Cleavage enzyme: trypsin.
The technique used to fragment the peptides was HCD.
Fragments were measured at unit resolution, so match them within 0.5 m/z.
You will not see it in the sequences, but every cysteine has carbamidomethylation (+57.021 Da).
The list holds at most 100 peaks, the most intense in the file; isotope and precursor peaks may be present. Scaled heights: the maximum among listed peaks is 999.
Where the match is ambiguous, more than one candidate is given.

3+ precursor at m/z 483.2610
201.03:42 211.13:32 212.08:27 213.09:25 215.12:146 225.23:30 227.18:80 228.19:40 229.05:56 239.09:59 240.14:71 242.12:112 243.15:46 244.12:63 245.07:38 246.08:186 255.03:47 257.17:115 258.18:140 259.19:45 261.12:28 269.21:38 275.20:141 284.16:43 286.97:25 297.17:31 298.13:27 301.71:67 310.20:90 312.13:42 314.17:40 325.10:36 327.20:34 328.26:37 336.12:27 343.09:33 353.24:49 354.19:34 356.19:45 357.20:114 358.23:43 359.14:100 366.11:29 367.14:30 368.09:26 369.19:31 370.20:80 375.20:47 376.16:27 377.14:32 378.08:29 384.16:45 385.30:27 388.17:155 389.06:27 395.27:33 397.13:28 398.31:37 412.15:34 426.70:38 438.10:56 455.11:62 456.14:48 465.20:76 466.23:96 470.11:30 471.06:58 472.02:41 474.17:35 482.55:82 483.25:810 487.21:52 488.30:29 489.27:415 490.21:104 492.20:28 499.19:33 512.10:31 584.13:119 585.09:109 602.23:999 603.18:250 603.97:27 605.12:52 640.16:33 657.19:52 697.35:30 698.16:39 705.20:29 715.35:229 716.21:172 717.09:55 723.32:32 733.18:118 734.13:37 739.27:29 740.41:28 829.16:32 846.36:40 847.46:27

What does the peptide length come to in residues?
Residue count: 12.

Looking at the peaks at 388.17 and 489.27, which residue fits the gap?
Observed 101.10, residue mass 101.05, matched to threonine (T).

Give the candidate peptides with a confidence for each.
MNIQDMILTLQK
ID confidence: 99%

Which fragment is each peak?
- 489.27: y4
- 715.35: y6
- 246.08: b2
- 388.17: y3
- 275.20: y2
- 258.18: y2-NH3
- 584.13: b5-H2O
- 733.18: b6
- 257.17: y2-H2O
- 490.21: y4 isotope
- 359.14: b3
- 370.20: y3-H2O
- 487.21: b4
- 846.36: b7
- 734.13: b6 isotope
- 847.46: b7 isotope
- 389.06: y3 isotope

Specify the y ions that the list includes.
y2, y3, y4 and y6.

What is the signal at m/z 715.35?
The peak at m/z 715.35 belongs to y6, i.e. the last 6 residues (ILTLQK), charge 1+.

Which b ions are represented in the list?
b2, b3, b4, b6 and b7.

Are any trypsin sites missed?
Missed cleavages: none.